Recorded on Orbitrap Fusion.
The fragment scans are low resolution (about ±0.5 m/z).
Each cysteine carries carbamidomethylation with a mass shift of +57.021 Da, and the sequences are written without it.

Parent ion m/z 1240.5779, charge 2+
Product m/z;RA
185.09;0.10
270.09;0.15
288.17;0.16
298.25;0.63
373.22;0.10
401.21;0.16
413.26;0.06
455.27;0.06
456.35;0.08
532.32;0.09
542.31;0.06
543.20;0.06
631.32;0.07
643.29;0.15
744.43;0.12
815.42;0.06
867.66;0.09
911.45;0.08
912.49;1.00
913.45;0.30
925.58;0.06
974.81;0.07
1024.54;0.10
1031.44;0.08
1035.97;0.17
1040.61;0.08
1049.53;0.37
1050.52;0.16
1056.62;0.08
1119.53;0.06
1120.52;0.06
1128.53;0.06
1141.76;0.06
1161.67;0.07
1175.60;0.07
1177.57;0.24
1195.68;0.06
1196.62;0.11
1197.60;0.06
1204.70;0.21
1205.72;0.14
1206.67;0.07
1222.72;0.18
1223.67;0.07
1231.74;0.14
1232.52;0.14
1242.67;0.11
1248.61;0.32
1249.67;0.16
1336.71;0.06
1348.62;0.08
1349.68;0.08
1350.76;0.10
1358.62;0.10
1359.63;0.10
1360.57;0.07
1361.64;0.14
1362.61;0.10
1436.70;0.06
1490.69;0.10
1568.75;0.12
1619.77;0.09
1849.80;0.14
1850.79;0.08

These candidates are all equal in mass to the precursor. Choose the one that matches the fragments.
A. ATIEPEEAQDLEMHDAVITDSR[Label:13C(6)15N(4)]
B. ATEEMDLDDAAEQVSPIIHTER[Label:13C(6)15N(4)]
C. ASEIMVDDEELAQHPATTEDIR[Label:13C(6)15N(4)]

Option C, ASEIMVDDEELAQHPATTEDIR[Label:13C(6)15N(4)].

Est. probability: 0.99
Labelled peaks: 185.09 (y1); 298.25 (y2); 413.26 (y3); 542.31 (y4); 643.29 (y5); 744.43 (y6); 815.42 (y7); 912.49 (y8); 1049.53 (y9); 1177.57 (y10); 1248.61 (y11); 1361.64 (y12); 1490.69 (y13); 1619.77 (y14); 1849.80 (y16); 925.58 (y16++); 1040.61 (y18++); 1161.67 (y20++); 288.17 (b3); 401.21 (b4); 532.32 (b5); 631.32 (b6); 1119.53 (b10); 1232.52 (b11); 1568.75 (b14); 270.09 (b3-H2O); 373.22 (a4); 1231.74 (parent-H2O++); 913.45 (y8 13C); 1050.52 (y9 13C); 1249.67 (y11 13C); 1362.61 (y12 13C); 1850.79 (y16 13C)